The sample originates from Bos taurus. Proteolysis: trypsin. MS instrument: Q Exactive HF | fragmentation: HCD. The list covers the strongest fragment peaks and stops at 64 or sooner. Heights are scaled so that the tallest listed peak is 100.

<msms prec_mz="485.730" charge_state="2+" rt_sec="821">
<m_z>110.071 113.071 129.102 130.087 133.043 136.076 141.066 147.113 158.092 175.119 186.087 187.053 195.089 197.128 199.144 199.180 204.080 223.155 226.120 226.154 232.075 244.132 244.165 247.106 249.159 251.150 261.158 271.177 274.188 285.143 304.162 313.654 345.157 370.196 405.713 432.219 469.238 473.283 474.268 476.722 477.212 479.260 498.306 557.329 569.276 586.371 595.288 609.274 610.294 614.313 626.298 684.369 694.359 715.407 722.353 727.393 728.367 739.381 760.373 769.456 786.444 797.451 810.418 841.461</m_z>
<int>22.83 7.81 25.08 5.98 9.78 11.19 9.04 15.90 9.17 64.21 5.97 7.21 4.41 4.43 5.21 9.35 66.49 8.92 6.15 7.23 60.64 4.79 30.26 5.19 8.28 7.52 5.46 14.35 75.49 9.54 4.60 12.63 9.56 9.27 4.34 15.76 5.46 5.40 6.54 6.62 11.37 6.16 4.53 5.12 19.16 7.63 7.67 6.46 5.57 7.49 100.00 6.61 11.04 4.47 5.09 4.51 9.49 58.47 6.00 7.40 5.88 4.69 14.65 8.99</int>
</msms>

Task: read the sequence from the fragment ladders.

The precursor ion (m/z 485.730, charge 2+) has a neutral mass of 969.445 Da.

y ions read from the C-terminal end; the starting point is water plus a proton (19.018):
y1 175.119: +156.101 = R
y2 304.162: +129.043 = E
y3 432.219: +128.057 = Q
y4 569.276: +137.057 = H
y5 626.298: +57.022 = G
y6 739.381: +113.083 = L/I
y7 810.418: +71.037 = A
From the end of the y ladder to the whole peptide (MH+): 160.03 = C(+57.02)

b ladder, starting at 1.007 for a proton, read from the N-terminus:
b2 232.075: +231.068 = tentatively A + C(+57.02), order unknown
b3 345.157: +113.082 = L/I

With a calculated mass of 969.445 Da, C(cam)AIGHQER is the matched peptide. Note that the steps do not separate L from I.

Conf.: confident, 99%
Peak assignments: {"y1": 175.119, "y2": 304.162, "y3": 432.219, "y4": 569.276, "y4 2+": 285.143, "y5": 626.298, "y5 2+": 313.654, "y6": 739.381, "y6 2+": 370.196, "y7": 810.418, "y7 2+": 405.713, "b2": 232.075, "b3": 345.157, "y1-NH3": 158.092, "y5-NH3": 609.274, "y6-NH3": 722.353, "a1": 133.043, "a2": 204.080, "precursor-H2O 2+": 476.722, "precursor-NH3 2+": 477.212, "internal GH": 195.089, "imm. H": 110.071}